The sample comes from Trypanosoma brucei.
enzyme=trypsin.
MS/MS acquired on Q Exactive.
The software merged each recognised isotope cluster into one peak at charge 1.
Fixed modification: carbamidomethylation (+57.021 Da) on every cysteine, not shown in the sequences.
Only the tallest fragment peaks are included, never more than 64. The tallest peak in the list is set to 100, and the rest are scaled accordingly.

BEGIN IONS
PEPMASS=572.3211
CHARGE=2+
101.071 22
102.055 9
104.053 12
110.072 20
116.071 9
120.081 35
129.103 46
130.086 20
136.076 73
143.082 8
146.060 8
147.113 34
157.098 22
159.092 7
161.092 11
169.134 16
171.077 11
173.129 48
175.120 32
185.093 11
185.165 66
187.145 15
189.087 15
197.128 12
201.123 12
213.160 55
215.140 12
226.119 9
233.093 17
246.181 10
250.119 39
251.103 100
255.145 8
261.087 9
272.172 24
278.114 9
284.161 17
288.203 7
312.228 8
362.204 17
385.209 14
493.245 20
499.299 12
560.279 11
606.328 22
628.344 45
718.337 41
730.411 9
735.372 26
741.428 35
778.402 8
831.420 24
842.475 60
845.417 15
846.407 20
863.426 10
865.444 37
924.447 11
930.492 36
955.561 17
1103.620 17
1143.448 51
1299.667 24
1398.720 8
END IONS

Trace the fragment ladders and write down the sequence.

The 2+ precursor ion, m/z 572.3211, has neutral mass 1142.628 Da.

y series from the C-terminal end, starting value H2O + H+ (19.018):
y1 175.120: +156.102 = R
y2 272.172: +97.052 = P
y4 499.299: +227.127 = a mass that would fit A + R, or L/I + N, or Q + V
y5 628.344: +129.045 = E
y6 741.428: +113.084 = L/I
y7 842.475: +101.047 = T
y8 955.561: +113.086 = L/I
End of the y ladder to MH+: 188.07 = a mass that would fit G + M, or S + T

Combined: (188.07 Da)LTLE(227.127 Da)PR. These steps give only the mass of each gap. L is written for L/I.

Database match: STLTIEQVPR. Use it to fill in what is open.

The gap of 188.07 is ST, calculated 188.080.
The gap of 227.127 is QV, calculated 227.127.
Peptide mass: 1142.630 Da (calculated).

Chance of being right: 0.99
Fragment matches:
175.12: y1
272.17: y2
499.30: y4
628.34: y5
741.43: y6
842.48: y7
955.56: y8
189.09: b2
255.15: y2-NH3
171.08: b2-H2O
284.16: b3-H2O
385.21: b4-H2O
161.09: a2
101.07: imm. Q
102.06: imm. E